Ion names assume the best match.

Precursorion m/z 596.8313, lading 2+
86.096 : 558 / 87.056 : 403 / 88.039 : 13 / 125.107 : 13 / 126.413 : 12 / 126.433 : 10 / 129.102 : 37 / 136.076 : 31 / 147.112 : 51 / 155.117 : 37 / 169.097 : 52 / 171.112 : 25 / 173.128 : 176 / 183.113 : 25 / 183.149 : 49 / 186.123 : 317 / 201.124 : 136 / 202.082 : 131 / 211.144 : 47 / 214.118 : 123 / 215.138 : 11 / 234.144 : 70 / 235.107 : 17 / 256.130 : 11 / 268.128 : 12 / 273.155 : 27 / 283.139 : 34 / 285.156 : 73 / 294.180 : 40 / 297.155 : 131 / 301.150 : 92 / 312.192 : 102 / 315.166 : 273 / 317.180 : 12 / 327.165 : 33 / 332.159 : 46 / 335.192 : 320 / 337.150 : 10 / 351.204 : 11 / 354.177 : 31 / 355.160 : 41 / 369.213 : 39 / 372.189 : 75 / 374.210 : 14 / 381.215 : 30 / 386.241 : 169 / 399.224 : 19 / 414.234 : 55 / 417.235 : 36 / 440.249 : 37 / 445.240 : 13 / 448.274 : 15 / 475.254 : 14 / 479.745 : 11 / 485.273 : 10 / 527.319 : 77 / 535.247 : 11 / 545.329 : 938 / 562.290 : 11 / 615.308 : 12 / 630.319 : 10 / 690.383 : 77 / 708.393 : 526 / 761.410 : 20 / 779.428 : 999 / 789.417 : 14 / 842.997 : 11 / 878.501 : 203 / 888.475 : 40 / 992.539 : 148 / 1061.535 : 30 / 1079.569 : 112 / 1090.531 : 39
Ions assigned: 147.11 y1 | 234.14 y2 | 335.19 y3 | 448.27 y4 | 545.33 y5 | 708.39 y6 | 779.43 y7 | 878.50 y8 | 992.54 y9 | 1079.57 y10 | 201.12 b2 | 315.17 b3 | 414.23 b4 | 485.27 b5 | 129.10 y1-H2O | 317.18 y3-H2O | 527.32 y5-H2O | 690.38 y6-H2O | 381.22 y7-H2O++ | 183.11 b2-H2O | 297.16 b3-H2O | 630.32 b6-H2O | 173.13 a2 | 386.24 a4 | 171.11 internal VA | 183.15 internal PI-CO | 186.12 internal NV-CO | 202.08 internal SN | 211.14 internal PI | 214.12 internal NV | 215.14 internal IT | 235.11 internal AY | 283.14 internal SNV-H2O | 285.16 internal NVA | 294.18 internal PIT-H2O | 301.15 internal SNV | 312.19 internal PIT | 332.16 internal AYP | 372.19 internal SNVA | 374.21 internal YPI | 399.22 internal PITS | 445.24 internal AYPI | 475.25 internal YPIT | 86.10 imm(L/I) | 87.06 imm(N) | 136.08 imm(Y)
Likeliest peptide: LSNVAYPITSK (near certain)
Modified residues: none
Theoretical neutral mass: 1191.6499 Da
Error: -1.6 ppm
Explained intensity: 92%
Bonds covered: 10 of 10
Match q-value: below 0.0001
Species: Sordaria macrospora
Precursor neutral mass: 1191.648 Da
Residues whose order the peaks leave open: none

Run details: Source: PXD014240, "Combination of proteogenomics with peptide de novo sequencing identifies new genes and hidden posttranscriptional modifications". Origin (species): Sordaria macrospora. Peptides were produced with trypsin as the protease.